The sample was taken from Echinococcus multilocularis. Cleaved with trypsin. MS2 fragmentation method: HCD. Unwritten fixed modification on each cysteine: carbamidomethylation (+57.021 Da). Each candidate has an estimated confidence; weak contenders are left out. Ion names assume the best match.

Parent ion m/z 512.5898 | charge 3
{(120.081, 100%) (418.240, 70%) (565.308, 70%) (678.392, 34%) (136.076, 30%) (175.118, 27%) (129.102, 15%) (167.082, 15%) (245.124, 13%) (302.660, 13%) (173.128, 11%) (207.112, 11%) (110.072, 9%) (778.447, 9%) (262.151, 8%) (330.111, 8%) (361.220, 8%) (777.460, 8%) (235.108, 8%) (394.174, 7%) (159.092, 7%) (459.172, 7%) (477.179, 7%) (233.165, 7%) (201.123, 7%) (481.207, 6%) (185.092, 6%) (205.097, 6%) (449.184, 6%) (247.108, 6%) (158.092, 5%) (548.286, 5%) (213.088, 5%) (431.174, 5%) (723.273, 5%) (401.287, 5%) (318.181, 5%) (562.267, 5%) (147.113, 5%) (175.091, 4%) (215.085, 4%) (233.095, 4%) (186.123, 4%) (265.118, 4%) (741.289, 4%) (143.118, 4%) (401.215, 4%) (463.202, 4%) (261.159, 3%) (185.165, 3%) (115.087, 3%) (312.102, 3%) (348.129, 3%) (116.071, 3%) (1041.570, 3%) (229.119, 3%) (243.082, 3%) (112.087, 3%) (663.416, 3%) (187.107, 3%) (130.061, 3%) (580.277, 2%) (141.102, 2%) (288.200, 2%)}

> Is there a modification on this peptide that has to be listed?
Negative.

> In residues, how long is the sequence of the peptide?
13 residues long.

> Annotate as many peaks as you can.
{"175.118": "y1", "262.151": "y2", "361.220": "y3", "418.240": "y4", "565.308": "y5", "678.392": "y6", "777.460": "y7", "1041.570": "y9", "158.092": "y1-NH3", "245.124": "y2-NH3", "401.215": "y4-NH3", "548.286": "y5-NH3", "243.082": "b2-H2O", "330.111": "b3-H2O", "477.179": "b4-H2O", "741.289": "b6-H2O", "233.095": "a2", "173.128": "int. TV-CO", "187.107": "int. VS", "201.123": "int. TV", "205.097": "int. FG", "207.112": "int. SF-CO", "233.165": "int. LF-CO", "235.108": "int. SF", "247.108": "int. YT-H2O", "261.159": "int. LF", "265.118": "int. YT", "318.181": "int. LFG", "112.087": "imm. R-NH3", "120.081": "imm. F", "136.076": "imm. Y"}

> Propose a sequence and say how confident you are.
EMSFYTVLFGVSR (99%)

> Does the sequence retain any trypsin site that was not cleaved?
Missed sites: 0.

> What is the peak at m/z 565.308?
The m/z 565.308 peak is y5, meaning the last 5 residues (FGVSR), charge 1+.